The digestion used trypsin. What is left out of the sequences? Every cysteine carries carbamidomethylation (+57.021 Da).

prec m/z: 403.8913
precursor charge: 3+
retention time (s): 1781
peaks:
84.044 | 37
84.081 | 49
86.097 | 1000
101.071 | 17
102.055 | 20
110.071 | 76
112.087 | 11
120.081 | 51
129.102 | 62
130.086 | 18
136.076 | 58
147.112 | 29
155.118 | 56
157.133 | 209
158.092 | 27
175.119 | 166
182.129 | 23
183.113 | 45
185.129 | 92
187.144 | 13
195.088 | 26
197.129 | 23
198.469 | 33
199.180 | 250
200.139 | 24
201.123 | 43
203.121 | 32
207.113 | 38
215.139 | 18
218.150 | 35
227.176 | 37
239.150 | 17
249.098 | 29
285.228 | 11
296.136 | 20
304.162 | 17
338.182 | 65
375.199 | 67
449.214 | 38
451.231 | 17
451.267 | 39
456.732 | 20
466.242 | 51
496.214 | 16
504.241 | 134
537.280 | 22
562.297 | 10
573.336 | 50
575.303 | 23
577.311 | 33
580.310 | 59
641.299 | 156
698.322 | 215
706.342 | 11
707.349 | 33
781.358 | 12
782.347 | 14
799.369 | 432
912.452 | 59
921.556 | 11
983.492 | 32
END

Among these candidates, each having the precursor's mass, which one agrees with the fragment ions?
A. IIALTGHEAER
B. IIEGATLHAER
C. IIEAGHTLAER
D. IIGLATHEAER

It's A: IIALTGHEAER.

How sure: almost certain, 99%
Matched peaks:
86.097,imm. L/I
799.369,y7
199.180,a2
698.322,y6
157.133,internal IA-CO
175.119,y1
641.299,y5
504.241,y4
185.129,internal IA
110.071,imm. H
375.199,y3
912.452,y8
227.176,b2
84.044,imm. E-H2O
983.492,y9
158.092,y1-NH3
195.088,internal GH
197.129,internal LT-H2O
102.055,imm. E
296.136,internal TGH
456.732,y8²⁺
215.139,internal LT
304.162,y2
782.347,y7-NH3
187.144,internal LT-CO
781.358,y7-H2O
112.087,imm. R-NH3